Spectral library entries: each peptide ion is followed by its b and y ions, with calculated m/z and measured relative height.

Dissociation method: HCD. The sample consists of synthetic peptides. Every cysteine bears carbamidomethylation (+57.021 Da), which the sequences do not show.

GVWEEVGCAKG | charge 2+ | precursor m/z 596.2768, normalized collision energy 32
157.097;14 <b2>
204.134;22 <y2>
275.171;17 <y3>
343.176;18 <b3>
435.202;16 <y4>
472.219;11 <b4>
492.223;82 <y5>
518.232;14 <y9++>
591.292;64 <y6>
601.262;9 <b5>
700.330;4 <b6>
720.334;100 <y7>
757.352;1 <b7>
849.377;92 <y8>
1035.456;48 <y9>

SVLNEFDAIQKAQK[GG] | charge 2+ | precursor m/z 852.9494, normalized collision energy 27
187.108;49 <b2>
261.156;97 <y1>
300.192;21 <b3>
389.214;36 <y2>
414.235;18 <b4>
460.251;33 <y3>
543.277;36 <b5>
588.346;60 <y4>
703.357;36 <y11++>
716.405;70 <y5>
759.899;83 <y12++>
829.489;63 <y6>
876.410;15 <b8>
900.526;55 <y7>
989.494;15 <b9>
1015.553;72 <y8>
1162.621;100 <y9>
1291.664;38 <y10>
1316.684;40 <b12>
1405.707;32 <y11>
1444.743;57 <b13>

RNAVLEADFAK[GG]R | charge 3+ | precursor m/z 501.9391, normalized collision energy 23
175.119;14 <y1>
221.132;4 <b4++>
244.651;3 <y3++>
277.674;12 <b5++>
318.185;43 <y4++>
342.188;48 <b3>
375.698;27 <y5++>
377.714;22 <b7++>
411.217;43 <y6++>
417.257;36 <y2>
435.227;20 <b8++>
441.257;87 <b4>
475.738;14 <y7++>
488.294;99 <y3>
508.762;10 <b9++>
532.280;7 <y8++>
544.280;4 <b10++>
554.341;94 <b5>
635.362;77 <y4>
665.349;5 <b11++>
683.383;100 <b6>
750.389;88 <y5>
754.421;26 <b7>
821.426;57 <y6>
869.448;74 <b8>
950.469;19 <y7>
1016.516;4 <b9>
1063.553;4 <y8>
1087.553;2 <b10>

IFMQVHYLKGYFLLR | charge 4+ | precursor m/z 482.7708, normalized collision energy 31
175.119;18 <y1>
261.160;19 <b2>
288.203;13 <y2>
401.287;25 <y3>
437.252;7 <y10+++>
448.771;17 <y7++>
470.275;7 <y11+++>
505.313;7 <y8++>
512.961;3 <y12+++>
548.355;41 <y4>
556.641;68 <y13+++>
586.845;24 <y9++>
605.664;61 <y14+++>
609.329;2 <b10++>
655.374;85 <y10++>
704.909;67 <y11++>
711.419;15 <y5>
768.440;100 <y6>
768.938;76 <y12++>
834.458;48 <y13++>
896.535;38 <y7>
919.449;11 <b7>
1009.619;29 <y8>
1172.683;21 <y9>
1309.742;7 <y10>

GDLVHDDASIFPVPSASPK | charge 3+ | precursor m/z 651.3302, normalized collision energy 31
147.113;2 <y1>
244.166;10 <y2>
286.140;3 <b3>
293.663;10 <y6++>
331.198;7 <y3>
391.724;10 <y8++>
402.235;2 <y4>
455.699;2 <b9++>
465.258;10 <y9++>
489.267;4 <y5>
522.267;7 <b5>
586.320;100 <y6>
637.294;4 <b6>
685.388;11 <y7>
752.321;5 <b7>
782.441;90 <y8>
823.358;15 <b8>
910.390;31 <b9>
929.509;12 <y9>
1023.474;20 <b10>
1170.543;9 <b11>